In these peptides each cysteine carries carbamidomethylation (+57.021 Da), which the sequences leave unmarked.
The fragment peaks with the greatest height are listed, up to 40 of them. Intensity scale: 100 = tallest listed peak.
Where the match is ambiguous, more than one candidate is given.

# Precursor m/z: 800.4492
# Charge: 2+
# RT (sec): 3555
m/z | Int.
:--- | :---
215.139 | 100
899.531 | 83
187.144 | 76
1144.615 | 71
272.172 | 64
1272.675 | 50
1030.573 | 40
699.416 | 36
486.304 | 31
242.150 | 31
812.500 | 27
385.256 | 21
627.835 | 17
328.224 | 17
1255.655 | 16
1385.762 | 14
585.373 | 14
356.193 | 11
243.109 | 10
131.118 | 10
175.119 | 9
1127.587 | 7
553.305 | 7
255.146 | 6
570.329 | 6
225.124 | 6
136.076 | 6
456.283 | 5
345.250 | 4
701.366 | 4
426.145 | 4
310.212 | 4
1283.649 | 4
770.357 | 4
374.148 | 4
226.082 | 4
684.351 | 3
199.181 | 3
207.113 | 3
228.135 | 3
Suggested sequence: TLIQNMSLNVTLPR
Match confidence: high, 99%
Monoisotopic mass: 1598.8814 Da
Error: +1.5 ppm
Explained intensity: 93%
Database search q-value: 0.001
Protein match: DUF945 family protein (GPY51_03915, A0A6L9JGS7)
Protein positions: 390-403
Organism: Photorhabdus laumondii
Measured neutral mass: 1598.884 Da
Order taken from the database: T1-L2
Fragment assignments:
y1: 175.119
a2: 187.144
b2: 215.139
int LN: 228.135
int IQ: 242.150
int QN: 243.109
y2-NH3: 255.146
y2: 272.172
b3-H2O: 310.212
b3: 328.224
int IQN: 356.193
int QNM: 374.148
y3: 385.256
b4: 456.283
y4: 486.304
b5: 570.329
y5: 585.373
y11-H2O++: 627.835
y6: 699.416
b6: 701.366
y7: 812.500
y8: 899.531
y9: 1030.573
y10-NH3: 1127.587
y10: 1144.615
y11-NH3: 1255.655
y11: 1272.675
y12: 1385.762

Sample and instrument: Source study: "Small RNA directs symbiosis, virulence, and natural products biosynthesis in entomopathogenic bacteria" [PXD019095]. The sample was taken from Photorhabdus laumondii. Proteins were proteolysed with trypsin. Instrument | Q Exactive.